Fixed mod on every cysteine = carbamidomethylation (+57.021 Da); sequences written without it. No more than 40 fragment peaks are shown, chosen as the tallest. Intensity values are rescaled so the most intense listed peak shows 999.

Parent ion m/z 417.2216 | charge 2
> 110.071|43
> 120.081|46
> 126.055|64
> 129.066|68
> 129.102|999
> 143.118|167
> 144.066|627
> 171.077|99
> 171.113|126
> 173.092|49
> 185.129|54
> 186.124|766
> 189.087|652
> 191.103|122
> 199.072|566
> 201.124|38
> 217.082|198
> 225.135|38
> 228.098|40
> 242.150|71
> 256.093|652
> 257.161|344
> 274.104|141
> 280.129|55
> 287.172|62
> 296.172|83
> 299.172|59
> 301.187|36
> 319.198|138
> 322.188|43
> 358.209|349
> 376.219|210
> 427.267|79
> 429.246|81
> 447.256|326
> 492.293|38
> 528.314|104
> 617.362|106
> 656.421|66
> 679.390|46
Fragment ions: 191.103 is y2+ | 319.198 is y3+ | 376.219 is y4+ | 447.256 is y5+ | 617.362 is y7+ | 217.082 is b2+ | 274.104 is b3+ | 173.092 is y2-H2O+ | 301.187 is y3-H2O+ | 358.209 is y4-H2O+ | 429.246 is y5-H2O+ | 199.072 is b2-H2O+ | 256.093 is b3-H2O+ | 189.087 is a2+ | 129.066 is internal AG | 143.118 is internal GL-CO | 171.113 is internal GL | 185.129 is internal LA | 186.124 is internal GK | 242.150 is internal GLA | 257.161 is internal AGK | 287.172 is internal GKT | 299.172 is internal GLAG
Shortlist:
1. DTGLAGKTA (confidence 0.99)
Molecular formula: C34H60N10O14
Calculated mass: 832.4290 Da
Matched intensity: 68%
Cleavages seen: 6 of 8
Neutral mass: 832.429 Da
Peptide ends: one end was not made by the enzyme
Residues whose order the peaks leave open: D1-T2, T8-A9

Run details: Taxon: Caenorhabditis elegans. Sample conditions: strain: syp-4::ha(ie29); gfp::cosa-1(meIs8); genotype: HA-tagged SYP-4, GFP-tagged COSA-1; material: meiotic nuclei from germline; time: young adult (48 hours after L1); medium: peptone-enriched nematode growth medium with E. coli OP50; treatment: bait: anti-HA antibody (SYP-4::HA); extract: anti-HA immunoprecipitation, in-gel digestion. The enzyme used for digestion was chymotrypsin.